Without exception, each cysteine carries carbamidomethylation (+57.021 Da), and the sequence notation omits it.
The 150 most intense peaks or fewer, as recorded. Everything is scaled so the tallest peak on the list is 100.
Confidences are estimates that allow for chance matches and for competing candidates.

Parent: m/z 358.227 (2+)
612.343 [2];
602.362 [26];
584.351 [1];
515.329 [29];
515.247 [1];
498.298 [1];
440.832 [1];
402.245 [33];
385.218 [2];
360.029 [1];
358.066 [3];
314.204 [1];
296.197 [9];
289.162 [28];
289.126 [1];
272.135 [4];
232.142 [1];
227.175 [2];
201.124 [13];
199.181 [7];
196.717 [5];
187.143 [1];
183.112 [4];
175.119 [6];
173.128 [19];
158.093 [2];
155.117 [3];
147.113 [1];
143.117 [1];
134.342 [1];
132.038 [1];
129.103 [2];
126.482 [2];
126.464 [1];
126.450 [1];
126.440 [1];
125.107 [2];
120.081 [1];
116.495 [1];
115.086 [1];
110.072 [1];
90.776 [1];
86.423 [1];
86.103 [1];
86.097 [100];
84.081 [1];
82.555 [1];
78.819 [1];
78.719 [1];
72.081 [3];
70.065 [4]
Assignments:
mz,ion
175.119,y1 +R
232.142,y2 +G
289.162,y3 +G
402.245,y4 +L
515.329,y5 +L
602.362,y6 +S
201.124,b2 +LS
314.204,b3 +L
158.093,y1-NH3
272.135,y3-NH3
385.218,y4-NH3
498.298,y5-NH3
584.351,y6-H2O
183.112,b2-H2O
296.197,b3-H2O
173.128,a2
199.181,internal-LL-CO
227.175,internal-LL
86.097,Imm-L/I
Interpretation: LSLLGGR 0.50; LSIIGGR 0.50
Measured neutral mass: 714.439 Da

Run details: Sample organism: Sordaria macrospora. Mycelium ground in liquid nitrogen, buffer extraction, ethanol precipitation, trypsin or GluC digestion; fractionated peptides on Ultimate 3000 nanoLC with Q Exactive HF, or unfractionated on Orbitrap Fusion Lumos for label-free quantification and PRM; PEAKS searches. Recorded for this sample: strain: R19027 (wild type); genotype: wild type; genome: PRJNA391581; material: mycelium; time: 7 days; medium: BMM liquid medium; method: trypsin digestion, pH 8. The peptides come from proteins digested with trypsin.